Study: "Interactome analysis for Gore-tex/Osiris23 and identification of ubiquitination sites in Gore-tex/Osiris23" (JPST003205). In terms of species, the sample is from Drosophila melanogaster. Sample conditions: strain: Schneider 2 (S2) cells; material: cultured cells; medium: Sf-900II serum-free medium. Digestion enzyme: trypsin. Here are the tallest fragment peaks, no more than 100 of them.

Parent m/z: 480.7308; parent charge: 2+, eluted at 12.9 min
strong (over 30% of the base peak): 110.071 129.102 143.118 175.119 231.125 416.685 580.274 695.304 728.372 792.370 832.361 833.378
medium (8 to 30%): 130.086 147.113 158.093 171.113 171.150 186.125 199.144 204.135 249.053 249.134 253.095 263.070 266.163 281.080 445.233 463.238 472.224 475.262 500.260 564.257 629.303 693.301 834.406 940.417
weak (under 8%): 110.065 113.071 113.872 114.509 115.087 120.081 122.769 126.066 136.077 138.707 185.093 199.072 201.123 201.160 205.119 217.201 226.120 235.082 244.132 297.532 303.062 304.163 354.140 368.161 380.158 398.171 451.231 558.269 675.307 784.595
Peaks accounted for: 110.071 -> Imm-H; 120.081 -> Imm-F; 158.093 -> y1-NH3; 175.119 -> y1; 249.134 -> b2-NH3; 266.163 -> b2; 304.163 -> y2; 416.685 -> y6++; 451.231 -> y3; 472.224 -> p-NH3++; 580.274 -> y4; 695.304 -> y5; 832.361 -> y6
Putative IDs:
1) KHDEFER, secure
Modifications: none
Calculated mass: 959.4461 Da
Error: +1.0 ppm
Matched intensity: 39%
Order not shown by the fragments: none